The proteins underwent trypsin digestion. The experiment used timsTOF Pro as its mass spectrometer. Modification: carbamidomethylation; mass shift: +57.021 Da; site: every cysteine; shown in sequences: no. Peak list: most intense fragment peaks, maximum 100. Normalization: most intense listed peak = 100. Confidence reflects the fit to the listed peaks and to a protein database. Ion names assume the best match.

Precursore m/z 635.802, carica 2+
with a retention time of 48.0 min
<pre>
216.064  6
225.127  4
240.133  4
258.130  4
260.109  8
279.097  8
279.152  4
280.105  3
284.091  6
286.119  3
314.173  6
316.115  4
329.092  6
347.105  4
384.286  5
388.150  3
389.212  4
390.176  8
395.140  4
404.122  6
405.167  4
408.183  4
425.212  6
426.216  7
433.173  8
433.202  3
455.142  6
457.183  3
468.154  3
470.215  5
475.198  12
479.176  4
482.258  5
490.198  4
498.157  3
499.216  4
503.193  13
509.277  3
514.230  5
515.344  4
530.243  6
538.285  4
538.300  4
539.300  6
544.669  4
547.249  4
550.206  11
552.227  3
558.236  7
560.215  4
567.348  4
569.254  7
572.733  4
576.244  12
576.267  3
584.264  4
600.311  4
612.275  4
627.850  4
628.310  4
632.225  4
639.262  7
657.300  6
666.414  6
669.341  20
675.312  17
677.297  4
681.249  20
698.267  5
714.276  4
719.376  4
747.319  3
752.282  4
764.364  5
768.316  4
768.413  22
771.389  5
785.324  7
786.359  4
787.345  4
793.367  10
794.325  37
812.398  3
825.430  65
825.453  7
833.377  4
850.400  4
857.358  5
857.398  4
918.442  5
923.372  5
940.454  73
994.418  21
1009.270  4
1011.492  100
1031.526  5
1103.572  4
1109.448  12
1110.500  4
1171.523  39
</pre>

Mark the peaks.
[(425.21, "y3 +SYR"), (538.30, "y4 +L"), (669.34, "y5 +M"), (768.41, "y6 +V"), (825.43, "y7 +G"), (940.45, "y8 +D"), (1011.49, "y9 +A"), (1171.52, "y10 +C"), (260.11, "b2 +VC"), (503.19, "b5 +ADG"), (408.18, "y3-NH3"), (475.20, "a5"), (347.11, "int(CAD)"), (404.12, "int(CADG)")]

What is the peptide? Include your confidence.
- VCADGVMLSYR, 99%

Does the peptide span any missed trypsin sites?
The peptide contains none.